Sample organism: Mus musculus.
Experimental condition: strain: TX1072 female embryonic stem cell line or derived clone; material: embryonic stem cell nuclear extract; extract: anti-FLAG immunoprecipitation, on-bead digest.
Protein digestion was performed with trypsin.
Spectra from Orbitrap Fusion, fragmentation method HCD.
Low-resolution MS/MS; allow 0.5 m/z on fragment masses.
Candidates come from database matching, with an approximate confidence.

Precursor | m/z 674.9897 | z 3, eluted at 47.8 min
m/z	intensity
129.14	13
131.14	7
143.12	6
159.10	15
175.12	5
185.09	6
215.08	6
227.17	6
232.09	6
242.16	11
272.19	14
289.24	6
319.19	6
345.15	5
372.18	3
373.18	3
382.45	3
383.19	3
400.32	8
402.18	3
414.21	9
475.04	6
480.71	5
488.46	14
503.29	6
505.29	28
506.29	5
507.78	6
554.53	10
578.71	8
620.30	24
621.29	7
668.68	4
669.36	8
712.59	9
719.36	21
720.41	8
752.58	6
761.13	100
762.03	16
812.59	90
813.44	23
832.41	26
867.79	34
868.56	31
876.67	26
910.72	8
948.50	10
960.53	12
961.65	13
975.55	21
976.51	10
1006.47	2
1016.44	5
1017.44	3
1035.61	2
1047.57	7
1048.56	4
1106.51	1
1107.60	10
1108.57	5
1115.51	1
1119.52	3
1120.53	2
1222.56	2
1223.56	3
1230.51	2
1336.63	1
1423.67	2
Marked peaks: a2 at 131.14, b2 at 159.10, y1 at 175.12, y2-17 at 215.08, y2 at 232.09, b3 at 272.19, y3 at 319.19, b4-17 at 383.19, b4 at 400.32, y9^2 at 480.71, b5 at 503.29, y5 at 505.29, y5 isotope at 506.29, y10^2 at 554.53, y6 at 620.30, y6 isotope at 621.29, y13^2 at 712.59, y7 at 719.36, y7 isotope at 720.41, y14^2 at 761.13, y15^2 at 812.59, y8 at 832.41, y16-18^2 or y16-17^2 at 867.79, y16^2 at 876.67, y9 at 960.53, y18^2 at 961.65, y10 at 1107.60, y10 isotope at 1108.57, y11 at 1222.56, y12 at 1336.63, y13 at 1423.67
Peptide call: TGLQCPSNDFKLVDGESGR
Estimated confidence: secure
Alternative assignments: none found
Modifications: none | Molecular formula: C84H135N25O31S | Intensity explained: 65% | Bonds covered: 17 of 18 | Protein match: Protein Shroom2 (Shroom2, A2ALU4) | Residues: 582-600 | Species: Mus musculus | Neutral mass: 2021.947 Da | Order not fixed by the main ion series: G15-E16